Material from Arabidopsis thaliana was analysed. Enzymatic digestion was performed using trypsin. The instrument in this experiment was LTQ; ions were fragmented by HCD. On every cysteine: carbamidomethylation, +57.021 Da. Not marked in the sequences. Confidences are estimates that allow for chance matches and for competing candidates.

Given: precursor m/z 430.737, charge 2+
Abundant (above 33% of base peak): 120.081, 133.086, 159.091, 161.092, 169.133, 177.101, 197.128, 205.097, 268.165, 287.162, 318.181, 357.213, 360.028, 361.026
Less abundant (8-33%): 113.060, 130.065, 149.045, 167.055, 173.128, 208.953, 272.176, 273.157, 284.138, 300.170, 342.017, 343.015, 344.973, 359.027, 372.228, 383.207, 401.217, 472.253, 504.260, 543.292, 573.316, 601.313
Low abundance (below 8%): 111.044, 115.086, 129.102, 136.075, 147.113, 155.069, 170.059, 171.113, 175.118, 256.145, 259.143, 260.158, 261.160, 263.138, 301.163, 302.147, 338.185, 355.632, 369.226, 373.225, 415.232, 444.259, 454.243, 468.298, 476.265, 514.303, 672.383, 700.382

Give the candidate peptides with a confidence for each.
GFIWPVAA
Match probability: 95%

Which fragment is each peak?
y2 = 161.092 | y3 = 260.158 | y4 = 357.213 | y5 = 543.292 | b2 = 205.097 | b3 = 318.181 | b4 = 504.260 | b5 = 601.313 | b6 = 700.382 | b3-18 = 300.170 | a2 = 177.101 | a4 = 476.265 | a5 = 573.316 | a6 = 672.383 | internal-PV-28 = 169.133 | internal-VA = 171.113 | internal-PV = 197.128 | internal-WP-28 = 256.145 | internal-FI = 261.160 | internal-PVA = 268.165 | internal-WP = 284.138 | internal-WPV = 383.207 | internal-WPVA = 454.243 | imm F = 120.081 | imm W = 159.091

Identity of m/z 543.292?
The peak at m/z 543.292 comes from y5, that is, the last 5 residues (WPVAA), charge 1+.